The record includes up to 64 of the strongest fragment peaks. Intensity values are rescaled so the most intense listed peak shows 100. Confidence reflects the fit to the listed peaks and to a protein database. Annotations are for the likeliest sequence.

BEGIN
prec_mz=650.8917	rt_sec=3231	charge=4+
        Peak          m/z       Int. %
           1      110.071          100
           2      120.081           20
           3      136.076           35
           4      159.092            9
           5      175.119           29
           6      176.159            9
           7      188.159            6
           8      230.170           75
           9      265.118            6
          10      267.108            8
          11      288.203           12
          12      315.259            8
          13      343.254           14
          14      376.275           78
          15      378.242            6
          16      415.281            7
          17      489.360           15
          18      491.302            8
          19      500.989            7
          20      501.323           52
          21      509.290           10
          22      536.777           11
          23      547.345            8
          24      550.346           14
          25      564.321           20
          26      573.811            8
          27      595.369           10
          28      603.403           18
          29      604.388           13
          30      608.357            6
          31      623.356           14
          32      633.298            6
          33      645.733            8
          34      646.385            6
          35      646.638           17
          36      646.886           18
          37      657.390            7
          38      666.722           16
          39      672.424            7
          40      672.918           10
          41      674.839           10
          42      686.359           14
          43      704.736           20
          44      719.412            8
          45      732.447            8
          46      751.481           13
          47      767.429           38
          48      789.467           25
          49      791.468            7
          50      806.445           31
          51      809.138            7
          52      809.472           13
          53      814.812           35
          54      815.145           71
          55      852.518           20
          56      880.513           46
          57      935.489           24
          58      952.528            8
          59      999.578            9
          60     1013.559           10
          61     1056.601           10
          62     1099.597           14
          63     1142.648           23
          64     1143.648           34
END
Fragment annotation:
| m/z | ion |
|---|---|
| 376.275 | y1+ +K[+229.1629] |
| 489.360 | y2+ +I |
| 603.403 | y3+ +N |
| 732.447 | y4+ +E |
| 789.467 | y5+ +G |
| 952.528 | y6+ +Y |
| 1099.597 | y7+ +F |
| 343.254 | b1+ +[+229.1629]-I |
| 415.281 | b3++ +K[+229.1629]E |
| 751.481 | b7++ |
| 501.323 | b7+++ |
| 550.346 | b8+++ +F |
| 999.578 | b11++ +YGE |
| 666.722 | b11+++ |
| 1056.601 | b12++ +N |
| 704.736 | b12+++ |
| 315.259 | a1+ |
| 646.385 | parent-H2O++++ |
| 646.638 | parent-NH3++++ |
| 120.081 | imm. F |
| 136.076 | imm. Y |
| 230.170 | tag ion |
| 646.886 | parent-NH3++++ 13C |
Interpretation: [+229.1629]-IK[+229.1629]ETVK[+229.1629]DFYGENIK[+229.1629]
Match probability: 99%
Formula: C109[13C]16H202N22[15N]4O32
Calculated mass: 2599.5397 Da
Measured neutral mass: 2599.538 Da
Residues whose order the peaks leave open: K2-E3, T4-D7

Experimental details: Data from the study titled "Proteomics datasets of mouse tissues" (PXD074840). Sample: Mus musculus. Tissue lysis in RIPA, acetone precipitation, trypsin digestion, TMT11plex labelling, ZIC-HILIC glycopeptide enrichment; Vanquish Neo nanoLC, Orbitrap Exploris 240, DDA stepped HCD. Sample conditions: strain: C57BL/6N; sex: male and female mixed in TMT set. Digestion: trypsin. Precursors were fragmented using HCD; instrument: Orbitrap Exploris 240.